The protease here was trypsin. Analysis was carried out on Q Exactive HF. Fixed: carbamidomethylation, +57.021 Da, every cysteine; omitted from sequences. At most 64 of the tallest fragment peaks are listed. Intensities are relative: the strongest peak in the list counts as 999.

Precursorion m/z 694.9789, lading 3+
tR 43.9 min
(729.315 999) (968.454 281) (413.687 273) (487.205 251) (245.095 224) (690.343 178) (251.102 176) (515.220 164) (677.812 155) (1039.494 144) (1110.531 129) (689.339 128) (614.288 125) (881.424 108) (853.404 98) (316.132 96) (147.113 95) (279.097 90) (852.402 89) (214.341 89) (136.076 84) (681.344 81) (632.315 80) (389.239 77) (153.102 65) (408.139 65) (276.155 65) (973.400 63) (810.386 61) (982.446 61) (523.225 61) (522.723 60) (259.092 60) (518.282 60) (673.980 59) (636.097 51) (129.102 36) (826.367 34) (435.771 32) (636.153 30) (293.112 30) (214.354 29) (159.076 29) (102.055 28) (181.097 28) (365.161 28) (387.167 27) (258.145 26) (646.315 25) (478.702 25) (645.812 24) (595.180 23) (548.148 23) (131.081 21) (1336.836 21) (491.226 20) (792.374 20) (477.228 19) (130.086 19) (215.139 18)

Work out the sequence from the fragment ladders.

A neutral mass of 2081.915 Da follows from the precursor at m/z 694.9789 with charge 3+.

y series read C-terminus first; origin at water plus a proton (19.018):
y1 147.113: +128.095 = K
y2 276.155: +129.042 = E
y3 389.239: +113.084 = L/I
y4 518.282: +129.043 = E
y5 681.344: +163.062 = Y
y6 810.386: +129.042 = E
y7 881.424: +71.038 = A
y8 968.454: +87.030 = S
y9 1039.494: +71.040 = A
y10 1110.531: +71.037 = A
Spacing between the final y ion and MH+: 972.39 = a gap (residues unknown)

Starting from a proton (1.007), the b series reads from the N-terminus:
b? 515.220: +514.213 = a gap (residues unknown)
b? 614.288: +99.068 = V
b? 729.315: +115.027 = D
b? 826.367: +97.052 = P
b? 973.400: +147.033 = M(+15.99)

Reading, N- to C-terminus: <514.213>VDPM(+15.99)AASAEYELEK (unresolved stretches are given as masses). L is written for L/I.

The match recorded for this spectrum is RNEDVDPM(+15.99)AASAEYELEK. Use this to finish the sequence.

RNED accounts for the 514.213 gap (calc. 514.214).
The peptide's calculated mass is 2081.921 Da.

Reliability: very strong
Matched peaks: 729.315 (b(6)), 968.454 (y(8)), 413.687 (b(7)^2+), 487.205 (b(8)^2+), 245.095 (PM(+15.99) internal), 515.220 (b(4)), 677.812 (y(12)^2+), 1039.494 (y(9)), 1110.531 (y(10)), 614.288 (b(5)), 881.424 (y(7)), 316.132 (PM(+15.99)A internal), 147.113 (y(1)), 136.076 (immonium Y), 681.344 (y(5)), 389.239 (y(3)), 276.155 (y(2)), 973.400 (b(8)), 810.386 (y(6)), 523.225 (b(9)^2+ 13C), 522.723 (b(9)^2+), 518.282 (y(4)), 129.102 (y(1)-H2O), 826.367 (b(7)), 293.112 (EY internal), 159.076 (AS internal), 102.055 (immonium E), 365.161 (b(6)^2+), 387.167 (PM(+15.99)AA internal), 258.145 (y(2)-H2O), 646.315 (y(12)-CH4SO^2+ 13C), 645.812 (y(12)-CH4SO^2+), 131.081 (AS-CO internal), 792.374 (y(6)-H2O), 130.086 (y(1)-NH3)